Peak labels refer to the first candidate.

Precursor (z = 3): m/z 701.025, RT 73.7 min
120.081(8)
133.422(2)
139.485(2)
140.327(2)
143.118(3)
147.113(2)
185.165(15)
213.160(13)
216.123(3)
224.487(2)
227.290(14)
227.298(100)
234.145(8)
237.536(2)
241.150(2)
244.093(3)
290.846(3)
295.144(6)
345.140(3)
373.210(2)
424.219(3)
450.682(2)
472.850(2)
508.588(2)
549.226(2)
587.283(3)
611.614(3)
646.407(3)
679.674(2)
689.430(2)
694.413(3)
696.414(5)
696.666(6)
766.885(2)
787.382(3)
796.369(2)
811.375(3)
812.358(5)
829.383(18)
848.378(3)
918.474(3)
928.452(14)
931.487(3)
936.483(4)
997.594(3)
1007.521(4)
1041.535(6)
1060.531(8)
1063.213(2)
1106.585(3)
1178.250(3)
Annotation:
| m/z | ion |
|---|---|
| 147.113 | y1 +K |
| 234.145 | y2 +S |
| 424.219 | y3 +W(kyn) |
| 587.283 | y4 +Y |
| 829.383 | y6 +QN |
| 928.452 | y7 +V |
| 1041.535 | y8 +L |
| 213.160 | b2 +VL |
| 931.487 | b9 |
| 1060.531 | b10 +E |
| 811.375 | y6-18 |
| 812.358 | y6-17 |
| 185.165 | a2 |
| 244.093 | int DAG |
| 345.140 | int TNE |
| 120.081 | imm(F) |
Assignment: VLLDAGFTNELVQNYW(kyn)SK
P(correct): 90%
Not ruled out: nothing close
Modifications: oxidation to kynurenine on W16 | Chemical formula: C96H145N23O30 | Calculated monoisotopic mass: 2100.0528 Da | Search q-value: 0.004 | Residues the ladder does not order: V1-L2, L3-N9, Q13-N14

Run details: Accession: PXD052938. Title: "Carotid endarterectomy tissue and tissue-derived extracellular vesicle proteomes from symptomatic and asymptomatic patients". This sample is of Homo sapiens origin. The proteins had been digested by trypsin. Fragment spectra were generated by HCD and measured on Orbitrap Exploris 480.